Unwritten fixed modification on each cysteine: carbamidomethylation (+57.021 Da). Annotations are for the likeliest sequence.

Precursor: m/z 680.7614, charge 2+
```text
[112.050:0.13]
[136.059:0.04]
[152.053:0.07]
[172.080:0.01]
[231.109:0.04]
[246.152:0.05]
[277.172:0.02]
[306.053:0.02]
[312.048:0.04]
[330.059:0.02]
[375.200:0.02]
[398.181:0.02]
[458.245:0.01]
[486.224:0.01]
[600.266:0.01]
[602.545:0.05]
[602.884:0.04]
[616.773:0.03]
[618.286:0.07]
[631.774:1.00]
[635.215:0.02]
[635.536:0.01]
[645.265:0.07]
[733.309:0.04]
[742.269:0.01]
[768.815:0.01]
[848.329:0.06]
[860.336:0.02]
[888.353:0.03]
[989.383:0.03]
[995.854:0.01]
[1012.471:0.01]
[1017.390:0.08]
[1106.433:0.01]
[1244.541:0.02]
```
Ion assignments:
- 246.152: y2
- 375.200: y3
- 618.286: y5
- 733.309: y6
- 848.329: y7
- 486.224: y4-H2O
- 600.266: y5-H2O
- 645.265: b5-H3PO4
- 888.353: b7-H3PO4
- 1017.390: b8-H3PO4
- 631.774: p-H3PO4(2+)
Proposed peptide: [+42.0106]-S[+79.9663]FRDDNEEAR
Estimated probability: 99%
Modifications: acetylation on the N-terminus and phosphorylation on S1
Calculated mass: 1359.5092 Da
Backbone bonds with an ion: 5 of 9
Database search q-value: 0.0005

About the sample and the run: Origin (species): Arabidopsis thaliana. Proteolysis was carried out with trypsin. Acquired on TripleTOF 5600.